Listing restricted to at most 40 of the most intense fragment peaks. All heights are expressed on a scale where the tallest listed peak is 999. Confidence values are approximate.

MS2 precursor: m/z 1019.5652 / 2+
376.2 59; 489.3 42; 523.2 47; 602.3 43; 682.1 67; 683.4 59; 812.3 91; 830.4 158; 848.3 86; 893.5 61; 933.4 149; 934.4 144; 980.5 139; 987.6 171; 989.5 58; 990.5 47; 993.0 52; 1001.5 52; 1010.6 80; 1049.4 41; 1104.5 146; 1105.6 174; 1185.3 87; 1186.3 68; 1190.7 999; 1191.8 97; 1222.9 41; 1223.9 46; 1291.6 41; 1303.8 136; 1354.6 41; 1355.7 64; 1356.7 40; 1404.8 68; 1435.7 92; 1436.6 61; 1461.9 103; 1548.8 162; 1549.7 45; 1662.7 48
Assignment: C[Carbamidomethyl]ESISGTLPISYQLLK[TMT6plex] (0.90)
Precursor mass error: +6.8 ppm | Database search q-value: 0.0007 | Protein match: Platelet endothelial cell adhesion molecule (PECAM1, P16284) | Measured neutral mass: 2037.116 Da | Residues whose order the peaks leave open: C1-I4, P9-I10, Y12-Q13
Identified fragments:
376.2 59 (y1); 489.3 42 (y2); 523.2 47 (unassigned); 602.3 43 (y3); 682.1 67 (unassigned); 683.4 59 (unassigned); 812.3 91 (unassigned); 830.4 158 (b8-H2O); 848.3 86 (b8); 893.5 61 (y5); 933.4 149 (unassigned); 934.4 144 (unassigned); 980.5 139 (y6); 987.6 171 (unassigned); 989.5 58 (unassigned); 990.5 47 (unassigned); 993.0 52 (unassigned); 1001.5 52 (unassigned); 1010.6 80 (prec-H2O++); 1049.4 41 (unassigned); 1104.5 146 (unassigned); 1105.6 174 (unassigned); 1185.3 87 (unassigned); 1186.3 68 (unassigned); 1190.7 999 (y8); 1191.8 97 (y8 M+1); 1222.9 41 (unassigned); 1223.9 46 (unassigned); 1291.6 41 (b12-NH3); 1303.8 136 (y9); 1354.6 41 (unassigned); 1355.7 64 (unassigned); 1356.7 40 (unassigned); 1404.8 68 (y10); 1435.7 92 (unassigned); 1436.6 61 (b13); 1461.9 103 (y11); 1548.8 162 (y12); 1549.7 45 (b14); 1662.7 48 (b15)

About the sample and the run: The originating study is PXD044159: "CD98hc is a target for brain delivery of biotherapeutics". This sample is of Homo sapiens origin. Digested with trypsin. The mass spectrometer used was Orbitrap Fusion, with CID as the fragmentation method. Fragment m/z values are accurate only to about 0.5.